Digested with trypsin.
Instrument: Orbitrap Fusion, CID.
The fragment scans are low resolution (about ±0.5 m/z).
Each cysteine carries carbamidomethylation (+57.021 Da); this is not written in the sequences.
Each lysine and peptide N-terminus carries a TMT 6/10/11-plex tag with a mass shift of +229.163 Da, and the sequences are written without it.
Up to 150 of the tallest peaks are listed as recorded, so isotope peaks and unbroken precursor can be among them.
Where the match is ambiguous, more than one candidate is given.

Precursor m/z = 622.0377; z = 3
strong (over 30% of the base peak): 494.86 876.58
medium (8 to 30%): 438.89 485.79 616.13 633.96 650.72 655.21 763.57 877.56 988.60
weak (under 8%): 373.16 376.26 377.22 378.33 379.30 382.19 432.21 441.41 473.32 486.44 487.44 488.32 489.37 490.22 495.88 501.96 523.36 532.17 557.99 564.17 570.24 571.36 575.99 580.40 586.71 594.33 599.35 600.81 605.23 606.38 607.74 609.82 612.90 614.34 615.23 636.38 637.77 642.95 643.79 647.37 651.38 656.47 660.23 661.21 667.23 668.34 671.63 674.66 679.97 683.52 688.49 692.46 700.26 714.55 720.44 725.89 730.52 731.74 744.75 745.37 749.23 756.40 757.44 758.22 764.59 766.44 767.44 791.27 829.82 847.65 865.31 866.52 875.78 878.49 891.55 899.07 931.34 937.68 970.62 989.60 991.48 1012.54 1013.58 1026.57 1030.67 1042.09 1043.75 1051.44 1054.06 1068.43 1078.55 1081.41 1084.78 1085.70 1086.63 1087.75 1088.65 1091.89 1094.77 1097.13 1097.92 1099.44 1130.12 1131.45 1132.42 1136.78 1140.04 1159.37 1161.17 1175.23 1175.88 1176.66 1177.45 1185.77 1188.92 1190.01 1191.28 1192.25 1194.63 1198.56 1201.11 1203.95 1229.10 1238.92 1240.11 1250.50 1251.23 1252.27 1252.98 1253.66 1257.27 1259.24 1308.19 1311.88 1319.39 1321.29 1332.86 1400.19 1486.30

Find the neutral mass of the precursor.
With 1.00728 as the proton mass, (m/z − 1.00728) × 3 = 1863.091 Da.

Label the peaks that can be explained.
494.86: y7++
876.58: b6
877.56: b6 isotope
988.60: y7
616.13: prec-H2O+++
763.57: b5
485.79: y7-H2O++
633.96: b10-H2O++
438.89: b6++
580.40: y3
376.26: y1
642.95: b10++
487.44: b7++
891.55: y6
989.60: y7 isotope
692.46: b4
764.59: b5 isotope

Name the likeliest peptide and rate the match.
YVISAIPPTLGM(+15.99)K, almost certain

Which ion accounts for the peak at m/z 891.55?
Peak m/z 891.55 -> y6: the last 6 residues (PTLGMK), charge 1+.

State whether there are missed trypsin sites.
None.

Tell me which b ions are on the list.
b4, b5, b6, b7 and b10.